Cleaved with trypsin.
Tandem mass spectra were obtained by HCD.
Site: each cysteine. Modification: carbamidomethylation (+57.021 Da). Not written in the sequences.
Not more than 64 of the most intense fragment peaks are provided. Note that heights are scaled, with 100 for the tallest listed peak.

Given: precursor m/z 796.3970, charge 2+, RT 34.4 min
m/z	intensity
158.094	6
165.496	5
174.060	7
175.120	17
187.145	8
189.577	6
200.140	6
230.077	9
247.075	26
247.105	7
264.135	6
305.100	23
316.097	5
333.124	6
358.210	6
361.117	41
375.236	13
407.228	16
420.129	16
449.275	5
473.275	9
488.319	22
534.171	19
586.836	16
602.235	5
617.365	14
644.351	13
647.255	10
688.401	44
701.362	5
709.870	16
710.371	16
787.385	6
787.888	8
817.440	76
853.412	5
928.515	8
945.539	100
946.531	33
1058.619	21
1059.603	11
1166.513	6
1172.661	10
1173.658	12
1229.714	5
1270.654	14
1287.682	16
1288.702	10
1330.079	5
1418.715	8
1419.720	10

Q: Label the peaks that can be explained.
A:
945.539 y8
817.440 y7
688.401 y6
361.117 int(MDN)
247.075 int(MD)
305.100 b2
488.319 y4
1058.619 y9
534.171 b4
175.120 y1
1287.682 y11
586.836 y10++
710.371 y12++ isotope
709.870 y12++
420.129 b3
1270.654 y11-NH3
617.365 y5
375.236 y3
644.351 y11++
1173.658 y10 isotope
1172.661 y10
647.255 b5
230.077 int(DN)
473.275 y8++
787.888 precursor-NH3++
928.515 y8-NH3
174.060 b1
158.094 y1-NH3
358.210 y3-NH3
787.385 precursor-H2O++
701.362 y12-NH3++

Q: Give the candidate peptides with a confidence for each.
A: [Acetyl]-MMDNIKEAEISLR - 0.99

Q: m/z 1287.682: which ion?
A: Peak at m/z 1287.682, assigned y11: the last 11 residues (DNIKEAEISLR), charge 1+.

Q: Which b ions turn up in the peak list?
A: b1, b2, b3, b4 and b5.